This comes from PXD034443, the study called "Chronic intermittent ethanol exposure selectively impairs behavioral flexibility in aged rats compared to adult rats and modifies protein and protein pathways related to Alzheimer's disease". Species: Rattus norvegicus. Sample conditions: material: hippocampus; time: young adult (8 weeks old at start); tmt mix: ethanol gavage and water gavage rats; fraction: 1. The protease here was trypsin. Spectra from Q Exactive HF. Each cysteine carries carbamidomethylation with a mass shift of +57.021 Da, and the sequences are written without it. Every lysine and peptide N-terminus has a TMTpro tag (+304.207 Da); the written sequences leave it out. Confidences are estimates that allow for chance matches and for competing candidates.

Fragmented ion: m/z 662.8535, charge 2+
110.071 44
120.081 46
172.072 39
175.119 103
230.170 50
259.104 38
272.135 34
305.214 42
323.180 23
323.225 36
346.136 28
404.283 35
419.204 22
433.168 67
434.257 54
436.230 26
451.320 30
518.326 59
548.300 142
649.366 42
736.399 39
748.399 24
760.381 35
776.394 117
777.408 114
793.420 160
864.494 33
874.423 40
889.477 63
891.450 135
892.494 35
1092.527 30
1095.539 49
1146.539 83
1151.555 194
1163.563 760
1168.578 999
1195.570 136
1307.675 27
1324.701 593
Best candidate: ENPMIFNR (confident, 99%)
Elemental formula: C52[13C]7H94N14[15N]2O16S
Error: -0.4 ppm
Backbone bonds with an ion: 5 of 7
Neutral mass: 1323.692 Da
Residues whose order the peaks leave open: P3-M4, F6-N7
Ion assignments: 1324.701 prec, 548.300 b2, 891.450 y7, 776.394 b4, 777.408 y6, 175.119 y1, 889.477 b5, 434.257 b1, 120.081 immonium F, 305.214 cleaved tag, 874.423 y7-NH3, 760.381 y6-NH3, 272.135 y2-NH3, 436.230 y3, 748.399 a4, 419.204 y3-NH3